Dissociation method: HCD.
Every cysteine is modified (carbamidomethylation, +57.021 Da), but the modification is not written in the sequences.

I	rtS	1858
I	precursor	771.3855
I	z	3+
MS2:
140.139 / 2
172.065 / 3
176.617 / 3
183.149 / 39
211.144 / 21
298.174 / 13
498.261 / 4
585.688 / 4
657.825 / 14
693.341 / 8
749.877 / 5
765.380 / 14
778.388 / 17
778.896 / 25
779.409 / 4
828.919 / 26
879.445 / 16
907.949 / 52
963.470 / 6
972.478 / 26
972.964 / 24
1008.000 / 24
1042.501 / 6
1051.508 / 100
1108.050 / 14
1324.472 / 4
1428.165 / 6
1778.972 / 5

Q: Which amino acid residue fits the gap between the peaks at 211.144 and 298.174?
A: That is a gap of 87.030, so it matches serine (S) (residue mass 87.032).

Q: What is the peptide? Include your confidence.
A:
1. PLSAEGTTGLAPAGQTSEESRPR | 0.99

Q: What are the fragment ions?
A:
ion	m/z
a_2	183.149
b_2	211.144
b_3	298.174
b_5	498.261
y_12²⁺	657.825
y_13²⁺	693.341
y_14²⁺	749.877
p-H2O³⁺	765.380
y_15²⁺	778.388
y_15²⁺ iso1	778.896
y_16²⁺	828.919
y_17²⁺	879.445
y_18²⁺	907.949
y_19-H2O²⁺	963.470
y_19²⁺	972.478
y_20²⁺	1008.000
y_21-H2O²⁺	1042.501
y_21²⁺	1051.508
y_22²⁺	1108.050

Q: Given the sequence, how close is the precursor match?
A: That is an error of -2.5 ppm, since the calculated m/z is 771.3874.

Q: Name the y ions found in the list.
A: y12, y13, y14, y15, y16, y17, y18, y19, y20, y21 and y22.

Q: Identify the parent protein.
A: Putative tenascin-XA (TNXA, Q16473), residues 123 to 145 (shared; other genes: 1).